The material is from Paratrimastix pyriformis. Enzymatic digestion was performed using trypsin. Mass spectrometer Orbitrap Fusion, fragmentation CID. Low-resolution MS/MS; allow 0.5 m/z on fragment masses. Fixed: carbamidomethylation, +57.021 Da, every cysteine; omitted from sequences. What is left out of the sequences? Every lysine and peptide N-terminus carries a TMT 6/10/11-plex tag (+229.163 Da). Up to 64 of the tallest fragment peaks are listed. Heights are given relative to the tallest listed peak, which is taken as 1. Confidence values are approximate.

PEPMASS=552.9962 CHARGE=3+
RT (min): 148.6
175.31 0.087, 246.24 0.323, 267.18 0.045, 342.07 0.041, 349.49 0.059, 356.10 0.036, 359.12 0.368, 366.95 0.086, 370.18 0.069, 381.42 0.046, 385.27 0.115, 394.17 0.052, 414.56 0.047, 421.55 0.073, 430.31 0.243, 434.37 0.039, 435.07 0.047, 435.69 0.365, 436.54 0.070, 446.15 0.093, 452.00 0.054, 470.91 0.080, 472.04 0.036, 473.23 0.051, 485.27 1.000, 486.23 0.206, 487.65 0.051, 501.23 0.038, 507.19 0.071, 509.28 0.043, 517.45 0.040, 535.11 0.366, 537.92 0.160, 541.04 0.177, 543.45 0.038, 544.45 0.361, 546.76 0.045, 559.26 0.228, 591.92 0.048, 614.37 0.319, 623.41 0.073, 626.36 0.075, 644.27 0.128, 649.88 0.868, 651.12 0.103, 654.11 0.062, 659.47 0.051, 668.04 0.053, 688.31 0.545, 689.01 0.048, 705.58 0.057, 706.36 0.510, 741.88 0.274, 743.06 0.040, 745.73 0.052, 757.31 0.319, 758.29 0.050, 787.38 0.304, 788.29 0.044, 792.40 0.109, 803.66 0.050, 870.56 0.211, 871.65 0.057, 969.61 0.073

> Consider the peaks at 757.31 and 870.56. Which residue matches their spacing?
The difference is 113.25, which corresponds to leucine or isoleucine (L/I), residue mass 113.08.

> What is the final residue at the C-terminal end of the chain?
That is arginine (R).

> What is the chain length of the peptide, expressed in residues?
A total of 13 residues.

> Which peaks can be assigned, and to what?
y(1): 175.31
y(2): 246.24
y(3): 359.12
y(4): 430.31
y(5): 559.26
y(6): 688.31
y(7): 787.38
y(7)++: 394.17
y(9)++: 507.19
b(3): 543.45
b(4): 644.27
b(5): 757.31
b(6): 870.56
b(6)++: 435.69
b(7): 969.61
b(7)++: 485.27
b(9)++: 614.37
b(10)++: 649.88
b(11)++: 706.36
b(12)++: 741.88
y(7)-H2O++: 385.27
b(4)-H2O: 626.36
b(8)-H2O++: 541.04
b(5) M+1: 758.29
y(7) M+1: 788.29
b(6) M+1: 871.65

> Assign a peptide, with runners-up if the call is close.
1. LEATLLVEEALAR	very high, 99%

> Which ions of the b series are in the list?
b3, b4, b5, b6, b7, b9, b10, b11 and b12.

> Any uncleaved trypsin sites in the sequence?
None.

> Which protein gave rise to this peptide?
REJ domain (PAPYR_7298, A0ABQ8UDE2), residues 3999 to 4011; number of other genes with the same peptide: 1.